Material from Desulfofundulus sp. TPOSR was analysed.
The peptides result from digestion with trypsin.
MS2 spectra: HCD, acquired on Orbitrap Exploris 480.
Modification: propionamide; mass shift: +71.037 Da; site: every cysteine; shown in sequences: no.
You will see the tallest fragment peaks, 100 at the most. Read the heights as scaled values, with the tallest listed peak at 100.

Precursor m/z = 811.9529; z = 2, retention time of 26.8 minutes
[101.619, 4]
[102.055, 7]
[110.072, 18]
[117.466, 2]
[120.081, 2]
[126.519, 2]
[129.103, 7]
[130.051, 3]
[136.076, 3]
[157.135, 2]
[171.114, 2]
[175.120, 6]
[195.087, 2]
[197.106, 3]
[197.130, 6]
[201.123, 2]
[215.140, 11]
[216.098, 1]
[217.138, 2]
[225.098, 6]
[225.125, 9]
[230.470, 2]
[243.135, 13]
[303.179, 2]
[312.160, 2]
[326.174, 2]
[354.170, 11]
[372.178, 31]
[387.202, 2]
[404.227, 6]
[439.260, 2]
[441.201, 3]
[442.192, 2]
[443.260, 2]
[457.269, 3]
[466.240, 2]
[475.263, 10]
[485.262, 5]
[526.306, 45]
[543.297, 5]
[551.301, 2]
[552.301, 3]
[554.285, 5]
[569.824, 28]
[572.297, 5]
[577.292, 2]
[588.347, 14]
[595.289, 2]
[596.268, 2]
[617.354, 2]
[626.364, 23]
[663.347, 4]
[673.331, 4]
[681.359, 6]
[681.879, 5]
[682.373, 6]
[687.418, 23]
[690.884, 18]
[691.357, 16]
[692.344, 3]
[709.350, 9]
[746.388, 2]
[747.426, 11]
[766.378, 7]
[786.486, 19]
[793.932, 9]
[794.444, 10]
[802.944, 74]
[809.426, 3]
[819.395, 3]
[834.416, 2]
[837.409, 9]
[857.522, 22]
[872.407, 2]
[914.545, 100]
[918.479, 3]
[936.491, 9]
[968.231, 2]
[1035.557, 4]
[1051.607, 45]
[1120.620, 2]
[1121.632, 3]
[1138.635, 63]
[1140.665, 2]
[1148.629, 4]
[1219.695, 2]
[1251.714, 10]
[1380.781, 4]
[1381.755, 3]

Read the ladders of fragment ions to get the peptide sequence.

Precursor at m/z 811.9529 and 2+, hence neutral mass 1621.891 Da.

y series read C-terminus first; origin at water plus a proton (19.018):
y1 175.120: +156.102 = R
y(n) 303.179: +128.059 = possibly Q, or A + G (order not shown)
y(n) 404.227: +101.048 = T
y(n) 475.263: +71.036 = A
y(n) 588.347: +113.084 = L/I
y(n) 687.418: +99.071 = V
y(n) 786.486: +99.068 = V
y(n) 857.522: +71.036 = A
y(n) 914.545: +57.023 = G
y(n) 1051.607: +137.062 = H
y(n) 1138.635: +87.028 = S
y(n) 1251.714: +113.079 = L/I
What is left from the last y ion to MH+: 371.18 = residues not identified by this step

b series, read from the N-terminus, starting from a proton (1.007):
b2 243.135: +242.128 = possibly E + L/I, or K + N (order not shown)
b3 372.178: +129.043 = E
b4 485.262: +113.084 = L/I
b5 572.297: +87.035 = S
b6 709.350: +137.053 = H
b7 766.378: +57.028 = G
b8 837.409: +71.031 = A
b9 936.491: +99.082 = V
b10 1035.557: +99.066 = V
b11 1148.629: +113.072 = L/I

That gives <242.128>ELSHGAVVLAT<128.059>R; these steps do not settle the rest. L is written for L/I.

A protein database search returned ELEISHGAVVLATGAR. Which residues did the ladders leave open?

242.128: EL, 242.127 by calculation
128.059: GA, 128.059 by calculation
The peptide's calculated mass is 1621.879 Da.

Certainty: almost certain, 99%
Peak annotations:
m/z 914.545: y10
m/z 802.944: precursor-H2O(2+)
m/z 1138.635: y12
m/z 526.306: y11(2+)
m/z 1051.607: y11
m/z 372.178: b3
m/z 569.824: y12(2+)
m/z 687.418: y7
m/z 626.364: y13(2+)
m/z 857.522: y9
m/z 786.486: y8
m/z 690.884: y14(2+)
m/z 110.072: imm. H
m/z 588.347: y6
m/z 243.135: b2
m/z 747.426: y15(2+)
m/z 215.140: a2
m/z 354.170: b3-H2O
m/z 1251.714: y13
m/z 475.263: y5
m/z 225.125: b2-H2O
m/z 709.350: b6
m/z 936.491: b9
m/z 837.409: b8
m/z 766.378: b7
m/z 102.055: a1
m/z 682.373: y14-NH3(2+)
m/z 681.359: a6
m/z 404.227: y4
m/z 175.120: y1
m/z 225.098: SH internal
m/z 554.285: b5-H2O
m/z 485.262: b4
m/z 572.297: b5
m/z 681.879: y14-H2O(2+)
m/z 1380.781: y14
m/z 1148.629: b11
m/z 1035.557: b10
m/z 1121.632: y12-H2O 13C
m/z 918.479: b9-H2O
m/z 197.106: SH-CO internal
m/z 457.269: a4
m/z 819.395: b8-H2O
m/z 1120.620: y12-H2O
m/z 303.179: y3
m/z 617.354: y13-H2O(2+)
m/z 195.087: HG internal
m/z 201.123: IS internal
m/z 387.202: y4-NH3
m/z 171.114: AV internal